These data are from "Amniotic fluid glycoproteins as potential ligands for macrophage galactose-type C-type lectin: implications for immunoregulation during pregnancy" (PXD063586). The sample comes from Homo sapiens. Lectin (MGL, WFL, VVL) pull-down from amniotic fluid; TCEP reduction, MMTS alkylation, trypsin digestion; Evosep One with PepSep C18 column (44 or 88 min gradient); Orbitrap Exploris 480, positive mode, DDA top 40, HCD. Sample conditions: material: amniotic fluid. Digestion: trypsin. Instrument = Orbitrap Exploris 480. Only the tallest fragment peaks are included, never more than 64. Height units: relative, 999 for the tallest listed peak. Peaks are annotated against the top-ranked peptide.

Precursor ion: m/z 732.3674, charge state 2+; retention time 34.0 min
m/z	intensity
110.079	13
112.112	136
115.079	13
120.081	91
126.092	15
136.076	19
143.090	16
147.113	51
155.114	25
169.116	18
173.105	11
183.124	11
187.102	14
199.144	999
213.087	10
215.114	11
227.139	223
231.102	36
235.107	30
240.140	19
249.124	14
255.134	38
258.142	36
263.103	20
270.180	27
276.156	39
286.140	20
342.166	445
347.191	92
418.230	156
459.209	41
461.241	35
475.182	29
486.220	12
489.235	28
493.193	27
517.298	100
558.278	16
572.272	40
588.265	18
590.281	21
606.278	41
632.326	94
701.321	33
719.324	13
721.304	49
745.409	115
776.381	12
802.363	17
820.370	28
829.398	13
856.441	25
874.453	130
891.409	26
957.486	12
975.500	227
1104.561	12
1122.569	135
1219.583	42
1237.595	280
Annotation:
ion	m/z
y1	147.113
y2	276.156
y3	347.191
y4	418.230
y5	517.298
y6	632.326
y7	745.409
y8	874.453
y9	975.500
y10	1122.569
y11	1237.595
b2	227.139
b3	342.166
b4	489.235
b5	590.281
b6	719.324
y2-H2O	258.142
y8-H2O	856.441
y9-H2O	957.486
y10-H2O	1104.561
y11-H2O	1219.583
b5-H2O	572.272
b6-H2O	701.321
a2	199.144
a4	461.241
internal DF-CO	235.107
internal FT	249.124
internal DF	263.103
internal DVA	286.140
internal TELD	459.209
internal DFTE	493.193
imm(F)	120.081
Top candidate: [+26.0157]-SLDFTELDVAAEK
Chance of being right: 80%